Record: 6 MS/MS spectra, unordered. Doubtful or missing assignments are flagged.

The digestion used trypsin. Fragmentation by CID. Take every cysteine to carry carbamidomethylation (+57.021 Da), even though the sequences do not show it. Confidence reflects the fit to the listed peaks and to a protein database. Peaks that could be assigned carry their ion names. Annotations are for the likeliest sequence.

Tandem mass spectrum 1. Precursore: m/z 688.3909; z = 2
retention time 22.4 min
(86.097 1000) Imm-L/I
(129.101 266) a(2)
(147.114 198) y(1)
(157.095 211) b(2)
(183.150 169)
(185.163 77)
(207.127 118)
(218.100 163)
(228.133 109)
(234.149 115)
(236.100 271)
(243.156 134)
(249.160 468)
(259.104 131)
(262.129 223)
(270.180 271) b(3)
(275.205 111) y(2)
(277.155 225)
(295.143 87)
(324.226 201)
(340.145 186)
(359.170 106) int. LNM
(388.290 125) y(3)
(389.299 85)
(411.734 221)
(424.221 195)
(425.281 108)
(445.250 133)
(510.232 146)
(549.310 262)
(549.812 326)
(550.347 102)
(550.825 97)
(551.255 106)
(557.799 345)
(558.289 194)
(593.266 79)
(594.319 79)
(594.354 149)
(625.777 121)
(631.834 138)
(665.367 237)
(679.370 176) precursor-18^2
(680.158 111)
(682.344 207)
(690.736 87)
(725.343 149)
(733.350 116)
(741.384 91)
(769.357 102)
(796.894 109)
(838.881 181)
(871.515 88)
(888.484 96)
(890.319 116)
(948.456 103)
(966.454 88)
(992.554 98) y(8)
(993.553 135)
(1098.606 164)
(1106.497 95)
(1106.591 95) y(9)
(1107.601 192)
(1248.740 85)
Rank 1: GVLNMMQITIKK
Match probability: 0.99
Precursor mass error: -4.0 ppm
Matched intensity: 25%

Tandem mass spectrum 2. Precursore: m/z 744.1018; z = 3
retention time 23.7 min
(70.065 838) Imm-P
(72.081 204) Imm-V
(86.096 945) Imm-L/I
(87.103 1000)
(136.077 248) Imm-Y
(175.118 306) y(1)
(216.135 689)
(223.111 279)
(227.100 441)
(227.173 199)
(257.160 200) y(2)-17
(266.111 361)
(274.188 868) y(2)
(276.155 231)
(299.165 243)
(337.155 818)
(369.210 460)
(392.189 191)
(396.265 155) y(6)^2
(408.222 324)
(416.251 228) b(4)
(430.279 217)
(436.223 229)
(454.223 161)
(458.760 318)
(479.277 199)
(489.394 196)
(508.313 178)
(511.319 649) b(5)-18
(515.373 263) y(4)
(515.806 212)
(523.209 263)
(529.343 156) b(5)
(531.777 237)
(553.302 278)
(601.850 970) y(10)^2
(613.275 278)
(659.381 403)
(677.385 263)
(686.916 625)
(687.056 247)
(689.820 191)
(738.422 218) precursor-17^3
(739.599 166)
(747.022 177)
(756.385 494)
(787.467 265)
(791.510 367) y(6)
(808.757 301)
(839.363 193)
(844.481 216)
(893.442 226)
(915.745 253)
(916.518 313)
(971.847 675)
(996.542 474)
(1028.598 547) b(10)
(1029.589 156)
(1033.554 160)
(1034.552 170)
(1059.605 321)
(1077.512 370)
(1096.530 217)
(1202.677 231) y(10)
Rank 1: LSSKLEISGLPENAYLLKVR
Match probability: 0.90
Precursor mass error: +4.6 ppm
Matched intensity: 33%

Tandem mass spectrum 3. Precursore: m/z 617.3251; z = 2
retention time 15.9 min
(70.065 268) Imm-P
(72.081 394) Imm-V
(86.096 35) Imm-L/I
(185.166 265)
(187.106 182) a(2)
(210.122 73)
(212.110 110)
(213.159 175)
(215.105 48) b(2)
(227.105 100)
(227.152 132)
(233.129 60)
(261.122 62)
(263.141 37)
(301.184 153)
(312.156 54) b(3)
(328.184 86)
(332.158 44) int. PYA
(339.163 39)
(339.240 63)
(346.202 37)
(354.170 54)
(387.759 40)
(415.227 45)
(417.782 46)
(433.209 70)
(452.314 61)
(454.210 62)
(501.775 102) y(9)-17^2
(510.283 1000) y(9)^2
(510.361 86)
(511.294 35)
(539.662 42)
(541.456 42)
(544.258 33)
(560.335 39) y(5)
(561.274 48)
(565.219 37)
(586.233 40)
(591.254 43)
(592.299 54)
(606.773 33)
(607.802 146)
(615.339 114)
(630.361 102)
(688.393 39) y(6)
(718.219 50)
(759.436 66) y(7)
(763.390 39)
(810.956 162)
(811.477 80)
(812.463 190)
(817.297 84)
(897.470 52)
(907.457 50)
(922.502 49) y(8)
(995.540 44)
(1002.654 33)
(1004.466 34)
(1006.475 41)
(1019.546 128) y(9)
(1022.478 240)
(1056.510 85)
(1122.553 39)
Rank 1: DVPYAQTLQAK
Match probability: 0.95
Precursor mass error: -3.6 ppm
Matched intensity: 39%
Probable second peptide in the scan: LVDEYSLNPGK/2 at m/z 617.82, with b(2) (213.159) | b(3) (328.184) | y(4) (415.227) | y(8) (907.457) | y(9) (1022.478)

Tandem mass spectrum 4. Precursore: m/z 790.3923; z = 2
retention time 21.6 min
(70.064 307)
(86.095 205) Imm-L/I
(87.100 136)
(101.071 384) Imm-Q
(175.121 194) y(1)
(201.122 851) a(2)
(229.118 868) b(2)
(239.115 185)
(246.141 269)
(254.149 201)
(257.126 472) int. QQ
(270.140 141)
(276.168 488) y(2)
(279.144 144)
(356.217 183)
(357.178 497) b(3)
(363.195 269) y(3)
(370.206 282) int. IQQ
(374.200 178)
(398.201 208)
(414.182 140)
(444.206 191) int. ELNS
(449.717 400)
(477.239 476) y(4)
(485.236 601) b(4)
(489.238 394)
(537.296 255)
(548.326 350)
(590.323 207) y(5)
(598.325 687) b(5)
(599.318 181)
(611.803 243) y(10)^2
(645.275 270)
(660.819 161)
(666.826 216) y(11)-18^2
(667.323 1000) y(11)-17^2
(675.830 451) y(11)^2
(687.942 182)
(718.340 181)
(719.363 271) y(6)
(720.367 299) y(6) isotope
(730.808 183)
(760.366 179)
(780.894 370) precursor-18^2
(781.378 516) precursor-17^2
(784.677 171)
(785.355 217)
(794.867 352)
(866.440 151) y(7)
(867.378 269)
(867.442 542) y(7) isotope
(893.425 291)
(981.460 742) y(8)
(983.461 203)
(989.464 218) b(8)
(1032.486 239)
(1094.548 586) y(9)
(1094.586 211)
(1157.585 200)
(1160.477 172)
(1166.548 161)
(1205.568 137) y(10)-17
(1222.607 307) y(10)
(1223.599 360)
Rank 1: DIQQLDFELNSTR picked at isotope +1
Match probability: 0.90
Matched intensity: 62%

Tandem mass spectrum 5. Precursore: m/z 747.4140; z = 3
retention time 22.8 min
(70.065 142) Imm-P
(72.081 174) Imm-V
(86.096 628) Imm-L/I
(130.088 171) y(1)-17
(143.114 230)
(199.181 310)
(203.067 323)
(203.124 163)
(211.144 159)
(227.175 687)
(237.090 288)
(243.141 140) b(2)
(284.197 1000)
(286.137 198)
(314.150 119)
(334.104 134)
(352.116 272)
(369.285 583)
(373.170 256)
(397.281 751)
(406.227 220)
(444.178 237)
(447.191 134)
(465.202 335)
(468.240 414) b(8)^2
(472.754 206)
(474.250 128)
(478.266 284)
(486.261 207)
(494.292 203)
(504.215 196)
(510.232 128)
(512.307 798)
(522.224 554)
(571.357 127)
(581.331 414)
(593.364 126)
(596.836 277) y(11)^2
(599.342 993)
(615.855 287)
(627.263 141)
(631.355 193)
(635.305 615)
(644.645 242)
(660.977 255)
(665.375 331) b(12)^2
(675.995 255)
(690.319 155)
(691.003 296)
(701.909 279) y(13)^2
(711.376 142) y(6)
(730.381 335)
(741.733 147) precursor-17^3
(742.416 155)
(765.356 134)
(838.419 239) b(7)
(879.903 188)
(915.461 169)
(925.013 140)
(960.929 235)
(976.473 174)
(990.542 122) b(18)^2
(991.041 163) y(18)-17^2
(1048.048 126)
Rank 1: NKDMHVIPLPLATVHEALNK
Match probability: 0.90
Precursor mass error: +2.4 ppm
Matched intensity: 18%

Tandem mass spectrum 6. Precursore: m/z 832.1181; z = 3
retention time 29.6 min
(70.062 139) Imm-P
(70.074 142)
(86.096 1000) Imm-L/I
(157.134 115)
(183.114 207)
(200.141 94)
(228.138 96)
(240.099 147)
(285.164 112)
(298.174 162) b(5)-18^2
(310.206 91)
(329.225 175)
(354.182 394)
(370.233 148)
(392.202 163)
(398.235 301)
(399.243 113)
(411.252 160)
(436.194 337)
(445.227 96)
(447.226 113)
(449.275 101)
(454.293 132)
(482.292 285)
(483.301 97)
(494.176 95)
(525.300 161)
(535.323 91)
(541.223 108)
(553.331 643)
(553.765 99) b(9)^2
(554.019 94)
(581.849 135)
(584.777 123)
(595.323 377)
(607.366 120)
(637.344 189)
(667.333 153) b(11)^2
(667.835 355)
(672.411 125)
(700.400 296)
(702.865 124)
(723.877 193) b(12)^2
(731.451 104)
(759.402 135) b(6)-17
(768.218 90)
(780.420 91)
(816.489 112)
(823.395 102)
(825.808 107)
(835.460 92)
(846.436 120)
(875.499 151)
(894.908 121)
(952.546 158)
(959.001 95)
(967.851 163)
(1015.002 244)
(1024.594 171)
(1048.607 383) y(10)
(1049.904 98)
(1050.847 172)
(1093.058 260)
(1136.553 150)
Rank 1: EIKLEYTNDLNIPGLSLTFVSK
Match probability: 0.60
Not ruled out: another sequence or form 0.40